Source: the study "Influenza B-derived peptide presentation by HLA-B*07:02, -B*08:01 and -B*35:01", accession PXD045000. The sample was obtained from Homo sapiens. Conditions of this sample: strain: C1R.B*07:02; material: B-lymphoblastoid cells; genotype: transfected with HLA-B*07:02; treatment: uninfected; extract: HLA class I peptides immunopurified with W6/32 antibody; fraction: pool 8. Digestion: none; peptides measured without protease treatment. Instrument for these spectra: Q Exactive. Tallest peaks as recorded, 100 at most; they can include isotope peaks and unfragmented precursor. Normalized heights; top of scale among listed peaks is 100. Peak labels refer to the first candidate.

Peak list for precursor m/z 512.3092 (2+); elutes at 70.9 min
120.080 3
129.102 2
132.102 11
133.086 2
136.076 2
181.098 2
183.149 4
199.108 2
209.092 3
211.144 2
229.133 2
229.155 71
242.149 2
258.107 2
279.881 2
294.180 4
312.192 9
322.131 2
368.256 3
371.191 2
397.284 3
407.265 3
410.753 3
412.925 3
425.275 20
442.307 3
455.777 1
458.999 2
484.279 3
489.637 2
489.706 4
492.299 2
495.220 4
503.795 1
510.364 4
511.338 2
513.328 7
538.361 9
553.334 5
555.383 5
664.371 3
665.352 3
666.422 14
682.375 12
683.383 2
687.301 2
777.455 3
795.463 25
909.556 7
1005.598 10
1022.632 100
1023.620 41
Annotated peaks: {"132.10": "y1", "229.16": "y2", "211.14": "b2", "312.19": "b3", "425.28": "b4", "538.36": "b5", "666.42": "b6", "795.46": "b7", "294.18": "b3-H2O", "407.27": "b4-H2O", "777.46": "b7-H2O", "183.15": "a2", "397.28": "a4", "510.36": "a5", "503.80": "p-NH3²⁺", "181.10": "internal PT-H2O", "199.11": "internal PT", "242.15": "internal LQ", "258.11": "internal QE", "371.19": "internal LQE", "484.28": "internal LLQE", "553.33": "internal PTLLQ", "682.38": "internal PTLLQE", "683.38": "internal PTLLQE isotope"}
Likeliest peptide: IPTLLQEPL, probability 99%
Modifications: none
Formula: C48H82N10O14
Calculated monoisotopic mass: 1022.6012 Da
Precursor error: +2.6 ppm
Share of listed intensity explained: 49%
Protein: Transcriptional regulator Kaiso (ZBTB33, Q86T24)
Precursor neutral mass: 1022.604 Da